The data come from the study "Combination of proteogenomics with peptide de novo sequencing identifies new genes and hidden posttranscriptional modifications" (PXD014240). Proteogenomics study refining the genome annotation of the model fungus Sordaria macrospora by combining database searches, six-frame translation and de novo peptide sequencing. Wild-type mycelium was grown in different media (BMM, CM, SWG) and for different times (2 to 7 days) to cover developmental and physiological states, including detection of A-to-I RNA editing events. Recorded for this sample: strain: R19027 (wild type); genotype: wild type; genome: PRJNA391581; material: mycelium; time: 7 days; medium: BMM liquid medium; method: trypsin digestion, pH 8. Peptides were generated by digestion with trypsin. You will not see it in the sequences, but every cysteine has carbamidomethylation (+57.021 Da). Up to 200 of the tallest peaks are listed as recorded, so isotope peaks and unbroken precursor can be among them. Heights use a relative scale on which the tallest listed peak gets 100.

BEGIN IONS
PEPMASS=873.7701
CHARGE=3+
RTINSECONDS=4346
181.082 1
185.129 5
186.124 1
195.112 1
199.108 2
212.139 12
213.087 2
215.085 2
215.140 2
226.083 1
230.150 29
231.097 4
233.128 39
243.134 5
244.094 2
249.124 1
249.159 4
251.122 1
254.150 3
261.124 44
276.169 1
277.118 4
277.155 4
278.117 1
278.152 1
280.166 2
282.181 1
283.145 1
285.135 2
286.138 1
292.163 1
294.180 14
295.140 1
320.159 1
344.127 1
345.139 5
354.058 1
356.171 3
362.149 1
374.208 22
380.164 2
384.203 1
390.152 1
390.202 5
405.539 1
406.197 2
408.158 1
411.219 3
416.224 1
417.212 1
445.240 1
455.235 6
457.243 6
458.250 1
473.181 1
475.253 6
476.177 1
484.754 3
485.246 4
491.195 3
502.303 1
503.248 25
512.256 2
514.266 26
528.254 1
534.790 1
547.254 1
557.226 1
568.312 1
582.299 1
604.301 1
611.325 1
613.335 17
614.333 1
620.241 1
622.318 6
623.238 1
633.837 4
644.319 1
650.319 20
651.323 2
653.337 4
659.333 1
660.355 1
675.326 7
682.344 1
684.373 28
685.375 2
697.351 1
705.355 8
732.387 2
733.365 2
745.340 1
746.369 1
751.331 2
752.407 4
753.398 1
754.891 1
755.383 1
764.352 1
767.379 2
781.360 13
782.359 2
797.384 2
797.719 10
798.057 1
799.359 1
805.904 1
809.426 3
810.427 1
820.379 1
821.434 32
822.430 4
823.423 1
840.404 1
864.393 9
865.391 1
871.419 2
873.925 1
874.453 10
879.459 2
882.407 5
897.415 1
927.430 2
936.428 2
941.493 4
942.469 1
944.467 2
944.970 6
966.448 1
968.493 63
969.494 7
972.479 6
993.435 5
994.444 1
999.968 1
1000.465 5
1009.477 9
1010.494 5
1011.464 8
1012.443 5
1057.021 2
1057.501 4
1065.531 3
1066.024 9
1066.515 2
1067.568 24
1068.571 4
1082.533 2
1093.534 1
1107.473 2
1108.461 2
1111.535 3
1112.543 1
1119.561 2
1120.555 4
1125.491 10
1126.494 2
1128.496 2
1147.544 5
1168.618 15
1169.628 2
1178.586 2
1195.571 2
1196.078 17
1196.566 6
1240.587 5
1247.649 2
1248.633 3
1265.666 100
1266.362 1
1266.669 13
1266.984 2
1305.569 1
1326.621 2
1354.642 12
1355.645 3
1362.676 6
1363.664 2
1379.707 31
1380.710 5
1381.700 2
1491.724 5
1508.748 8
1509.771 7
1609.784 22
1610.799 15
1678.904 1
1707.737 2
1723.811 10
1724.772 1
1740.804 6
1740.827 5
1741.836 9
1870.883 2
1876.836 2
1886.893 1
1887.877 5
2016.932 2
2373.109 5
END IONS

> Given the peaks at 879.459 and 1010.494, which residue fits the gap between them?
Observed difference: 131.035. Matching residue: methionine (M). Residue mass: 131.040.

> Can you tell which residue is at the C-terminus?
Lysine (K)

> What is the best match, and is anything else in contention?
TKPYLEFMTENPTVFHAVGYFK (99%)

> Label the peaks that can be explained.
1265.666 y11 | 968.493 y8 | 261.124 internal-PY | 233.128 internal-PY-CO | 821.434 y7 | 1379.707 y12 | 230.150 b2 | 684.373 y6 | 514.266 y4 | 503.248 internal-PYLE | 1067.568 y9 | 374.208 internal-PYL | 1609.784 y14 | 650.319 internal-PYLEF | 613.335 y5 | 1168.618 y10 | 1610.799 y14 isotope | 294.180 y2 | 1266.669 y11 isotope | 781.360 internal-PYLEFM | 1354.642 b11 | 212.139 b2-H2O | 1723.811 y15-NH3 | 1741.836 y15 isotope | 1508.748 y13 | 969.494 y8 isotope | 1362.676 y12-NH3 | 457.243 y3 | 243.134 internal-LE | 1380.710 y12 isotope | 1010.494 b8 | 390.202 internal-LEF | 1491.724 y13-NH3 | 1740.827 y15 | 1240.587 b10 | 1887.877 y16 | 1000.465 y17-NH3++ | 2373.109 y20-NH3 | 345.139 internal-TEN | 277.118 internal-EF | 485.246 internal-TVFH | 231.097 internal-TE | 822.430 y7 isotope | 653.337 internal-PTVFHA | 277.155 y2-NH3 | 1068.571 y9 isotope | 411.219 y7++ | 1111.535 b9 | 1065.531 y18++ | 1355.645 b11 isotope | 356.171 internal-FHA | 484.754 y8++ | 1248.633 y11-NH3 | 782.359 internal-PYLEFM isotope | 685.375 y6 isotope | 1057.021 y18-NH3++ | 1169.628 y10 isotope | 1870.883 y16-NH3 | 732.387 b6 | 1247.649 y11-H2O | 406.197 internal-YLE | 215.140 internal-LE-CO | 213.087 internal-TE-H2O | 944.467 y16++ | 2016.932 y17 | 651.323 internal-PYLEF isotope | 380.164 internal-FMT | 285.135 internal-FH | 797.384 y20+++ | 244.094 internal-EN | 879.459 b7 | 199.108 internal-PT | 1195.571 y20++ | 582.299 internal-PTVFH | 276.169 y2-H2O | 1093.534 b9-H2O | 362.149 internal-FMT-H2O | 746.369 y13-NH3++ | 999.968 y17-H2O++ | 384.203 internal-VFH | 226.083 internal-EN-H2O | 502.303 internal-KPYL | 476.177 internal-MTEN | 249.124 y4-NH3++ | 408.158 internal-EFM | 320.159 internal-VGY | 754.891 y13++ | 445.240 internal-PTVF | 614.333 y5 isotope | 1112.543 b9 isotope | 286.138 internal-FH isotope | 458.250 y3 isotope